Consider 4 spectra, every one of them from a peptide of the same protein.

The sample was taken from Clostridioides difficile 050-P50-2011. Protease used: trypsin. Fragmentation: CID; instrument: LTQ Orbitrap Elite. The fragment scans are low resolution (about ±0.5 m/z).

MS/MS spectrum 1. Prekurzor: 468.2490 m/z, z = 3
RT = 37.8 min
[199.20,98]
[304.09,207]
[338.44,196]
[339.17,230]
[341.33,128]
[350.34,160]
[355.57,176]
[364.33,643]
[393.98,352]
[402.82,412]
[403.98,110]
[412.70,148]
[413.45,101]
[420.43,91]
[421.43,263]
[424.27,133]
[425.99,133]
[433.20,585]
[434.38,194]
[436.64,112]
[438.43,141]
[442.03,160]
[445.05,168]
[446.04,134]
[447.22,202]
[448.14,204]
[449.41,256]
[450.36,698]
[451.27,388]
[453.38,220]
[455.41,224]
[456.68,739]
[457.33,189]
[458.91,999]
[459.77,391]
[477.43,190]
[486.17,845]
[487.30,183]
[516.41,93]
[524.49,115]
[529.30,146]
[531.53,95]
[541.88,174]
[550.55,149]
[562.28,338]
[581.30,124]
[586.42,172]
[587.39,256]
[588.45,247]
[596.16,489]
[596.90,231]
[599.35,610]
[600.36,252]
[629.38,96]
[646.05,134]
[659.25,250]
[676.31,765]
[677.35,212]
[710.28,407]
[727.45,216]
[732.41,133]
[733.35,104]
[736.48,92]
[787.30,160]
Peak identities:
  304.09 y2 +ER
  433.20 y3 +E
  562.28 y4 +E
  676.31 y5 +N
  402.82 y6++ +Q
  339.17 b3 +KPL
  599.35 b5 +FI
  727.45 b6 +Q
  364.33 b6++
  421.43 b7++ +N
  550.55 b9++ +EE
  486.17 b8++ or b4
  434.38 y3 M+1
  600.36 b5 M+1
  677.35 y5 M+1
Sequence: KPLFIQNEEER - secure, 99%

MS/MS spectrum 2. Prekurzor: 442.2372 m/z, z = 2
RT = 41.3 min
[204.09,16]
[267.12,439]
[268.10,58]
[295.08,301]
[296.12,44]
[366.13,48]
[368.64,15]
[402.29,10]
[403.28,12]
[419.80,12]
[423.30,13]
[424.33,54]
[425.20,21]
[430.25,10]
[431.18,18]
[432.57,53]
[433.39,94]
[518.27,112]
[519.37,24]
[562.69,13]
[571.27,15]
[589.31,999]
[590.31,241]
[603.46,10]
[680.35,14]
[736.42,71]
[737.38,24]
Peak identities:
  204.09 y2 +GK
  518.27 y5 +SNI
  589.31 y6 +A
  736.42 y7 +F
  295.08 b2 +FF
  366.13 b3 +A
  680.35 b6 +SNI
  737.38 b7 +G
  267.12 a2
  433.39 precursor-H2O++
  519.37 y5 M+1
  590.31 y6 M+1
Sequence: FFASNIGK - secure, 99%

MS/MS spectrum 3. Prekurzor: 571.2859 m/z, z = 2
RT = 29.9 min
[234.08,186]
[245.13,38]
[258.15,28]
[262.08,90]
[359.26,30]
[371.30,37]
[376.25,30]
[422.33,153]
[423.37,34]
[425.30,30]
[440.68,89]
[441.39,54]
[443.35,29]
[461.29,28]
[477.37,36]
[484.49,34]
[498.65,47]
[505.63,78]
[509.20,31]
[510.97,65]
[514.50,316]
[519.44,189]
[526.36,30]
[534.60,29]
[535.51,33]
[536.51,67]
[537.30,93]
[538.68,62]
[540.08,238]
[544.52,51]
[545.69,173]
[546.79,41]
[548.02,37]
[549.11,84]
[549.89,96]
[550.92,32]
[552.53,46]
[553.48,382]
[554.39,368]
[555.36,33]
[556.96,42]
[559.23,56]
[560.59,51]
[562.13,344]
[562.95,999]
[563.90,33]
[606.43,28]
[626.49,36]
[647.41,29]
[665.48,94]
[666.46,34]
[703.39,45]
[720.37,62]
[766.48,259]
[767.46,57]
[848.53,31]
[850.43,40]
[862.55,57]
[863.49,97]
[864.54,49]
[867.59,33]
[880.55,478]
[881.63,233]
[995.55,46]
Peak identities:
  422.33 y3 +FKK
  537.30 y4 +D
  665.48 y5 +Q
  766.48 y6 +T
  880.55 y7 +N
  440.68 y7++
  514.50 y8++ +F
  262.08 b2 +NF
  376.25 b3 +N
  477.37 b4 +T
  720.37 b6 +QD
  995.55 b8 +FK
  519.44 y4-H2O
  647.41 y5-H2O
  862.55 y7-H2O
  863.49 y7-NH3
  245.13 b2-NH3
  359.26 b3-NH3
  703.39 b6-NH3
  850.43 b7-NH3
  234.08 a2
  562.13 precursor-H2O++
  423.37 y3 M+1
  666.46 y5 M+1
  767.46 y6 M+1
  864.54 y7-NH3 M+1
  881.63 y7 M+1
Sequence: NFNTQDFKK - secure, 99%

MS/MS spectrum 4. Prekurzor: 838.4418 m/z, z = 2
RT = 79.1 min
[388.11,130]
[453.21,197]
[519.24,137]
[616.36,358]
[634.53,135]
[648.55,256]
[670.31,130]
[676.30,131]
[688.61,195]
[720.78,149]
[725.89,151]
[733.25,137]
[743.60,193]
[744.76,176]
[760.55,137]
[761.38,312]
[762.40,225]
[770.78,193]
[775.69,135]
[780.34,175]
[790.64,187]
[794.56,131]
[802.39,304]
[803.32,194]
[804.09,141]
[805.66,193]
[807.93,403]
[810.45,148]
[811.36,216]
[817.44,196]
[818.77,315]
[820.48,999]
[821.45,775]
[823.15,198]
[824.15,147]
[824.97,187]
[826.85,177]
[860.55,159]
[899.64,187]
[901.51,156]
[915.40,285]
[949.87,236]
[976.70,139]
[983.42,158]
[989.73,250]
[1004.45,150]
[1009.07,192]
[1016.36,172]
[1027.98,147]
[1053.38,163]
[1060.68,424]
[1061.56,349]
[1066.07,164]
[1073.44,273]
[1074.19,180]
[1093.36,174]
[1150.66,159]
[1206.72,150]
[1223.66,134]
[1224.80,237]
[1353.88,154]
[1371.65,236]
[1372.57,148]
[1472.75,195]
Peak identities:
  519.24 y5
  648.55 y6 +E
  761.38 y7 +I
  989.73 y9 +DI
  1060.68 y10 +A
  1223.66 y11 +Y
  453.21 b4
  616.36 b5 +Y
  802.39 b7 +AD
  915.40 b8 +I
  1371.65 b12
  1472.75 b13 +T
  1206.72 y11-NH3
  670.31 b6-NH3
  803.32 b7 M+1
  1061.56 y10 M+1
  1372.57 b12 M+1
Sequence: [Gln->pyro-Glu]-QLDLYADIIETLTGK - secure, 99%

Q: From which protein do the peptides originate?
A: ATP-dependent helicase/nuclease subunit A (addA, Q18AN9).

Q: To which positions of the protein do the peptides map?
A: NFNTQDFKK (853-861), KPLFIQNEEER (1083-1093), FFASNIGK (1152-1159), QLDLYADIIETLTGK (1243-1257).

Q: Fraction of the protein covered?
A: Coverage: 43 of 1275 residues, 3%.